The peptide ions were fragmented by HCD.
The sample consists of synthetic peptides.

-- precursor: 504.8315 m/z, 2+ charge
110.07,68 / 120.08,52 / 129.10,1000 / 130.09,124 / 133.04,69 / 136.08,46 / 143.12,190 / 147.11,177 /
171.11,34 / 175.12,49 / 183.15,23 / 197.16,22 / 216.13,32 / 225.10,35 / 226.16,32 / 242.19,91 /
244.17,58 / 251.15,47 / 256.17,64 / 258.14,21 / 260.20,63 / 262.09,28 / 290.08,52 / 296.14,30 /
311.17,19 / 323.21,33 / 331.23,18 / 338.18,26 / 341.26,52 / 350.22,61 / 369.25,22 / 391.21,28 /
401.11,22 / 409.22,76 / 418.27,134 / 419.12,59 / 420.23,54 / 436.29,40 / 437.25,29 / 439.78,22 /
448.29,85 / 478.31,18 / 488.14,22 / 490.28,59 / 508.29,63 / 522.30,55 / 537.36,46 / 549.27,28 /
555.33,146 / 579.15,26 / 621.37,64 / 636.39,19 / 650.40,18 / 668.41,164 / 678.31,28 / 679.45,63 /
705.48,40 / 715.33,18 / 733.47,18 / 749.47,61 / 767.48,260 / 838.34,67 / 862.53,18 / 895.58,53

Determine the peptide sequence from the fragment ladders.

Since the precursor at m/z 504.8315 has charge 2+, its neutral mass is 1007.648 Da.

Reading from the C-terminal end, the y series starts at water plus a proton (19.018):
y1 147.11: +128.09 = K
y2 260.20: +113.09 = L/I
y3 331.23: +71.03 = A
y4 418.27: +87.04 = S
y5 555.33: +137.06 = H
y6 668.41: +113.08 = L/I
y7 767.48: +99.07 = V
y8 895.58: +128.10 = K
The whole peptide (MH+) lies 113.08 above the last y ion, matching L/I

b ladder, starting at 1.007 for a proton, read from the N-terminus:
b2 242.19: +241.18 = maybe K + L/I; order not shown
b3 341.26: +99.07 = V
b(n) 749.47: +408.21 = unidentified residues
From the last b ion to the whole peptide (MH+ - H2O): 241.18 = maybe K + L/I; order not shown

Matched to IKVLHSALK, 1007.649 Da calc. The mass differences alone cannot distinguish L from I.

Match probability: 99%
Fragment assignments: 110.07: imm(H); 129.10: y1-H2O; 130.09: y1-NH3; 147.11: y1; 242.19: b2; 260.20: y2; 296.14: internal HSA; 331.23: y3; 338.18: internal LHS; 341.26: b3; 350.22: internal VLH; 409.22: internal LHSA; 418.27: y4; 437.25: internal VLHS; 439.78: y8-NH3²⁺; 448.29: y8²⁺; 478.31: internal KVLH; 555.33: y5; 650.40: y6-H2O; 668.41: y6; 749.47: b7; 767.48: y7; 895.58: y8